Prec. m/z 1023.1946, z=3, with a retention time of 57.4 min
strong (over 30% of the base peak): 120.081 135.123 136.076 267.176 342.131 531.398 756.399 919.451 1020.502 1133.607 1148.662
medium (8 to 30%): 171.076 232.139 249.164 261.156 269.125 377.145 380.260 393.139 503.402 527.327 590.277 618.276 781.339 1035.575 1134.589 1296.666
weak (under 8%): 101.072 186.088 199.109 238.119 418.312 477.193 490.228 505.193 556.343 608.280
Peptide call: K[Label:13C(6)]LLGLPEDYLYGQSTSYLTYNDFINK[Label:13C(6)], 0.90
Modified residues: a heavy SILAC label on K1 and a heavy SILAC label on K26 | Elemental formula: C130[13C]12H211N31O44 | Calculated monoisotopic mass: 3066.5629 Da | Precursor error: -0.3 ppm | Intensity explained: 88% | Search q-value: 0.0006 | Source protein: DNA topoisomerase 2-alpha (Top2a, Q01320) | Residues: 675-700 | Residues the ladder does not order: K1-G4, P6-Y9, Y11-S16, N21-D22, N25-K26
Labelled peaks: 101.07 is imm Q, 120.08 is imm F, 135.12 is y(1)-18, 136.08 is imm Y, 186.09 is internal GQ, 249.16 is y(2)-18, 267.18 is y(2), 342.13 is internal PED, 377.15 is internal NDF, 380.26 is y(3), 393.14 is internal YND, 418.31 is b(4), 490.23 is internal NDFI, 503.40 is a(5), 505.19 is internal PEDY, 527.33 is y(4), 531.40 is b(5), 618.28 is internal PEDYL, 756.40 is y(6), 781.34 is internal PEDYLY, 919.45 is y(7), 1020.50 is y(8), 1035.58 is b(9), 1133.61 is y(9), 1148.66 is b(10), 1296.67 is y(10)

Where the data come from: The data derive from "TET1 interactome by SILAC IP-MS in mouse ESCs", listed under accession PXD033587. The sample comes from Mus musculus. Conditions of this sample: material: embryonic stem cells; silac mix: Tet1 FLAG IP (light) vs empty vector IP (heavy). The digest was prepared with trypsin. Fragmentation was carried out by HCD, with LTQ Orbitrap Velos as the instrument.